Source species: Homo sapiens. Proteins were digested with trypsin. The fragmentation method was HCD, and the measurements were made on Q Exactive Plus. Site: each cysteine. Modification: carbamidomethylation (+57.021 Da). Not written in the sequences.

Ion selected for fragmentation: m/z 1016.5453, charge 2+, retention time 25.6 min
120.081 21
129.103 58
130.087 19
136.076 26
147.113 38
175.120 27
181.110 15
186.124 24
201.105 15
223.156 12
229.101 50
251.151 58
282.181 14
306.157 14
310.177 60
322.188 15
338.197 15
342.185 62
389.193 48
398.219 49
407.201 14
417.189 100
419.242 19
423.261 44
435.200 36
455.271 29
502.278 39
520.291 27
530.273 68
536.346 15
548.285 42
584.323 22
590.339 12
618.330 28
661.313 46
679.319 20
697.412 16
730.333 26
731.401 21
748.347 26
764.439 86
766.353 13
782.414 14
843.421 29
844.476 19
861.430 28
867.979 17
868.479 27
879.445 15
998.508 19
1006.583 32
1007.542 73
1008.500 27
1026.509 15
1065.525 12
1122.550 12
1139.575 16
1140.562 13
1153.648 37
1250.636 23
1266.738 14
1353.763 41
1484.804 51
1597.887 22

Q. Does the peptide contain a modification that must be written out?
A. The answer is no.

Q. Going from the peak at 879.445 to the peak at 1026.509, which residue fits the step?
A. The gap comes to 147.064. The residue that fits is phenylalanine (F), residue mass 147.068.

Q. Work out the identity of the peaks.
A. 147.113 -> y1, 310.177 -> y2, 423.261 -> y3, 536.346 -> y4, 764.439 -> y6, 1006.583 -> y9, 1153.648 -> y10, 1266.738 -> y11, 1353.763 -> y12, 1484.804 -> y13, 1597.887 -> y14, 867.979 -> y15^2+, 435.200 -> b4, 548.285 -> b5, 679.319 -> b6, 766.353 -> b7, 879.445 -> b8, 1026.509 -> b9, 1140.562 -> b11, 129.103 -> y1-H2O, 130.087 -> y1-NH3, 417.189 -> b4-H2O, 530.273 -> b5-H2O, 661.313 -> b6-H2O, 748.347 -> b7-H2O, 861.430 -> b8-H2O, 1008.500 -> b9-H2O, 1065.525 -> b10-H2O, 1122.550 -> b11-H2O, 1250.636 -> b12-H2O, 520.291 -> a5, 998.508 -> a9, 1007.542 -> precursor-H2O^2+, 186.124 -> GK internal, 201.105 -> PM-CO internal, 223.156 -> HL-CO internal, 229.101 -> PM internal, 251.151 -> HL internal, 306.157 -> PAH internal, 322.188 -> AHL internal, 342.185 -> PMI internal, 419.242 -> PAHL internal, 455.271 -> PMII internal, 618.330 -> PMIIY internal, 120.081 -> imm. F, 136.076 -> imm. Y, 868.479 -> y15^2+ isotope

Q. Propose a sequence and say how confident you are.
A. EPAHLMSLFGGKPMIIYK
P(correct): 0.99
Lower-ranked matches: none found

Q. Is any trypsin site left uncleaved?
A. Count: 0.

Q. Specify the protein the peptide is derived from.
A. Gelsolin (GSN, P06396), residues 531 to 548.

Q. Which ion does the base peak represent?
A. At m/z 417.189 the ion is b4-H2O, which denotes the first 4 residues (EPAH), charge 1+ after loss of water.

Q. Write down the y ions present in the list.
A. y1, y2, y3, y4, y6, y9, y10, y11, y12, y13, y14 and y15.